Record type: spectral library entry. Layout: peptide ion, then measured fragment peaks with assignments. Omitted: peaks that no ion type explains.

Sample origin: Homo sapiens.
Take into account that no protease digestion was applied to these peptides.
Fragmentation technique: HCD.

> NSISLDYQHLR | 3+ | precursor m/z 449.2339
m=136.076 i=180 "Imm-Y"
m=173.129 i=1000 "internal SI-CO"
m=174.087 i=283 "a2"
m=175.119 i=213 "y1"
m=184.072 i=72 "b2-H2O"
m=201.124 i=301 "internal SI"
m=202.083 i=210 "b2"
m=288.203 i=184 "y2"
m=297.156 i=80 "b3-H2O"
m=298.139 i=86 "b3-NH3"
m=316.150 i=153 "internal SLD"
m=358.696 i=137 "y5 2+"
m=416.210 i=253 "y6 2+"
m=425.262 i=391 "y3"
m=472.751 i=155 "y7 2+"
m=516.269 i=316 "y8 2+"
m=553.321 i=322 "y4"
m=716.384 i=426 "y5"
m=814.386 i=81 "y6-NH3"
m=831.411 i=942 "y6"
m=944.497 i=163 "y7"
m=1031.527 i=341 "y8"
Estimated probability: 99%

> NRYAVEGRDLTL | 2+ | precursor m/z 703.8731
m=201.123 i=796 "internal VE-CO"
m=229.118 i=603 "internal VE"
m=254.125 i=502 "b2-NH3"
m=271.152 i=286 "b2"
m=417.187 i=260 "b3-NH3"
m=522.748 i=232 "b9-NH3 2+"
m=531.260 i=827 "b9 2+"
m=604.315 i=308 "b5"
m=674.377 i=640 "y6"
m=694.870 i=199 "parent-H2O 2+"
m=695.359 i=1000 "parent-NH3 2+"
m=733.369 i=462 "b6"
m=803.426 i=416 "y7"
m=902.485 i=309 "y8"
m=973.527 i=471 "y9"
m=1044.484 i=498 "b9-NH3"
m=1136.584 i=898 "y10"
m=1157.562 i=250 "b10-NH3"
Estimated probability: 99%

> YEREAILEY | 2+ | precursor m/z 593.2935
m=136.076 i=453 "Imm-Y"
m=182.081 i=605 "y1"
m=215.140 i=188 "internal LE-CO"
m=243.134 i=295 "internal LE"
m=293.114 i=638 "b2"
m=649.293 i=256 "b5"
m=734.381 i=272 "a6"
m=762.378 i=1000 "b6"
m=847.464 i=353 "a7"
m=875.461 i=947 "b7"
m=976.508 i=220 "a8"
m=1004.503 i=735 "b8"
Estimated probability: 99%